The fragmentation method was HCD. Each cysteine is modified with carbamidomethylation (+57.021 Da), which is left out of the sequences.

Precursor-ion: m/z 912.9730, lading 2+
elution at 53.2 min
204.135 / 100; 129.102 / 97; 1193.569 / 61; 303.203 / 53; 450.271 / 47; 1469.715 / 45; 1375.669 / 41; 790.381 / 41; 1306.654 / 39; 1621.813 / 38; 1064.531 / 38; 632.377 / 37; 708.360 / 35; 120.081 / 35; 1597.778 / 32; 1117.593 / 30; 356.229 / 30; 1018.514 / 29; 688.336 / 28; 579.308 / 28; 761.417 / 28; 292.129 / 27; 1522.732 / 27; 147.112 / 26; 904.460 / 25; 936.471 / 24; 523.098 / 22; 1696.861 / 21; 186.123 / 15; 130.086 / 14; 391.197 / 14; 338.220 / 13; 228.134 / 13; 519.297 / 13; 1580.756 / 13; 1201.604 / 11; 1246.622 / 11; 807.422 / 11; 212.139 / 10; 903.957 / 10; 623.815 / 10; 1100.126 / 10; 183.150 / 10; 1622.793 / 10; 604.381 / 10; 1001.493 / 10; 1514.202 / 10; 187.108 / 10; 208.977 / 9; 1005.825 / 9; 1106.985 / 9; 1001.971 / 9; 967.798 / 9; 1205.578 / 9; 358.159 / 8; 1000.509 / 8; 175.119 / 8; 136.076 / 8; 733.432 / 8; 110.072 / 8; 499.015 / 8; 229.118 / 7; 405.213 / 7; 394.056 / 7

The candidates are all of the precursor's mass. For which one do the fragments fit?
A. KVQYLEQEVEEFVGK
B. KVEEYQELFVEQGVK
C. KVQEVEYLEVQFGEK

It is A, KVQYLEQEVEEFVGK.

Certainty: 99%
Fragment assignments:
imm. F 120.081
y1-18 129.102
y1-17 130.086
imm. Y 136.076
y1 147.112
y2-18 186.123
y2-17 187.108
y2 204.135
internal-VQ 228.134
internal-EV 229.118
internal-QY 292.129
y3 303.203
b3-18 338.220
b3 356.229
internal-EVE 358.159
internal-VQY 391.197
internal-QYL 405.213
y4 450.271
b4 519.297
y5 579.308
a5 604.381
b10^2+ 623.815
b5 632.377
b11^2+ 688.336
y6 708.360
b6 761.417
y13-18^2+ 790.381
y7 807.422
precursor-18^2+ 903.957
precursor-17^2+ 904.460
y8 936.471
b8-18 1000.509
b8-17 1001.493
b8 1018.514
y9 1064.531
b9 1117.593
y10 1193.569
b10 1246.622
y11 1306.654
b11 1375.669
y12 1469.715
b12 1522.732
y13-17 1580.756
y13 1597.778
b13 1621.813
y14 1696.861